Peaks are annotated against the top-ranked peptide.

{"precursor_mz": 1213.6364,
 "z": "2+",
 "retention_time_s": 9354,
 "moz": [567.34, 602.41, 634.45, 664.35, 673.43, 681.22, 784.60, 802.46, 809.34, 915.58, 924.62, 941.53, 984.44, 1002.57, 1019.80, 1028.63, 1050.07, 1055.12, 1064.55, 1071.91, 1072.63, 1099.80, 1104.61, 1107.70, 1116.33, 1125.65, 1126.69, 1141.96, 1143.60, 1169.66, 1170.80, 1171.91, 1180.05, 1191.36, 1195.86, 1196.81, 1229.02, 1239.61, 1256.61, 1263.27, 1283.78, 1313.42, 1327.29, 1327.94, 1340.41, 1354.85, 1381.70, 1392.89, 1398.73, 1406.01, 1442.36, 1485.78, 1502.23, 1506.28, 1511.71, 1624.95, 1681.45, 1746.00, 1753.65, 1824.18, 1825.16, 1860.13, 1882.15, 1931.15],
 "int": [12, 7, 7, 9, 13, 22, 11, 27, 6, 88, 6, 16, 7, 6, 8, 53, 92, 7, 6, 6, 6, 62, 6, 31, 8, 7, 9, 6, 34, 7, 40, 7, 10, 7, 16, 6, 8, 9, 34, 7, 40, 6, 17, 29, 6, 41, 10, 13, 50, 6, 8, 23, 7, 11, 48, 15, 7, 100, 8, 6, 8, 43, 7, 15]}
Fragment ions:
602.41  y6+
673.43  y7+ +A
802.46  y8+ +E
915.58  y9+ +L
1028.63  y10+ +I
1099.80  y11+ +A
1170.80  y12+ +A
1283.78  y13+ +L
1354.85  y14+ +A
1485.78  y15+ +M
1746.00  y17+ +PY
1860.13  y18+ +N
1931.15  y19+ +A
1050.07  y21++ +PA
1107.70  y22++ +D
567.34  b6+
681.22  b7+ +N
941.53  b9+ +PY
1072.63  b10+ +M
1143.60  b11+ +A
1256.61  b12+ +L
1398.73  b14+ +AA
1511.71  b15+ +I
1624.95  b16+ +L
1825.16  b18+ +EA
1882.15  b19+ +G
664.35  b7-NH3+
1125.65  b11-H2O+
1239.61  b12-NH3+
1381.70  b14-NH3+
1171.91  y12+ isotope
Proposed sequence: [+26.0157]-SVDPAANPYMALAAILEAGLDGIK (80%)
Neutral mass: 2425.258 Da

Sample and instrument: This one is from Staphylococcus aureus subsp. aureus str. Newman. The proteins were cleaved with trypsin. The fragments were produced by CID. Fragments were measured at unit resolution, so match them within 0.5 m/z.